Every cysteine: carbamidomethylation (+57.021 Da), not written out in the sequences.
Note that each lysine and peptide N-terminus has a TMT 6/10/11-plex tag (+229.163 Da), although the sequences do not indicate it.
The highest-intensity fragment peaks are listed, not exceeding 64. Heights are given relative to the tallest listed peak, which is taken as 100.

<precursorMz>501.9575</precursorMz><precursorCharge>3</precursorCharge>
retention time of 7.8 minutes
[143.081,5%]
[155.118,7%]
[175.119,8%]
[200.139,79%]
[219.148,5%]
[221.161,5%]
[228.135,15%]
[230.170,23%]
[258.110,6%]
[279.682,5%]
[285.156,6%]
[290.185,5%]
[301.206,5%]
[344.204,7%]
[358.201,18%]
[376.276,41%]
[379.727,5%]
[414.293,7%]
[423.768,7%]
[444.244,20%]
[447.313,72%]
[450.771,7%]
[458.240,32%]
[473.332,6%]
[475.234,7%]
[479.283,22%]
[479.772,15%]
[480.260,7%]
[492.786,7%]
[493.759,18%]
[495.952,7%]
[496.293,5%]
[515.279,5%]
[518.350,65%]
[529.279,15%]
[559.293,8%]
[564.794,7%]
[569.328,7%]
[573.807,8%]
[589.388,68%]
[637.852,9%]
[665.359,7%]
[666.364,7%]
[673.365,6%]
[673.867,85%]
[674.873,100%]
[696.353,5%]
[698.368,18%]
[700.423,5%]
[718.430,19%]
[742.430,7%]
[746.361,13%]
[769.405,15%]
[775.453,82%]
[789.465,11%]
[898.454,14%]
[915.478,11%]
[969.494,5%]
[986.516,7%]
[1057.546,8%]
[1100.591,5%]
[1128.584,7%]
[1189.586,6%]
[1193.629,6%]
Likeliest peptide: AREEAEAAAK
Chance of being right: 0.99
Modified residues: only the fixed ones
Molecular formula: C58[13C]8H112N16[15N]2O21
Monoisotopic mass: 1502.8459 Da
Source protein: Kinesin-like protein FLA10 (FLA10, P46869)
Protein positions: 444-453
Taxon: Chlamydomonas reinhardtii
Interpreted peaks: int(AA) (143.081); tag ion (230.170); b1 (301.206); b4 2+ (358.201); y1 (376.276); y2 (447.313); b6 2+ (458.240); b7 2+ (493.759); parent-H2O 3+ (495.952); y8-H2O 2+ (515.279); y3 (518.350); b8 2+ (529.279); b9 2+ (564.794); b3-NH3 (569.328); y4 (589.388); b4-NH3 (698.368); y5-H2O (700.423); y5 (718.430); b5-NH3 (769.405); y6 (789.465); b6-NH3 (898.454); b6 (915.478); b7 (986.516); b8 (1057.546); a9 (1100.591); b9 (1128.584)

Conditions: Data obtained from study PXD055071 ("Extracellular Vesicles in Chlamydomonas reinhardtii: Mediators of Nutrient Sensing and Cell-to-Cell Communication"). In terms of species, the sample is from Chlamydomonas reinhardtii. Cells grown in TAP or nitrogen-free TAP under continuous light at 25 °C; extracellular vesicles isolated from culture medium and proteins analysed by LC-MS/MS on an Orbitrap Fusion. Conditions of this sample: material: extracellular vesicles from culture medium. The sample was digested using trypsin. Acquisition details: instrument Orbitrap Fusion, fragmentation HCD.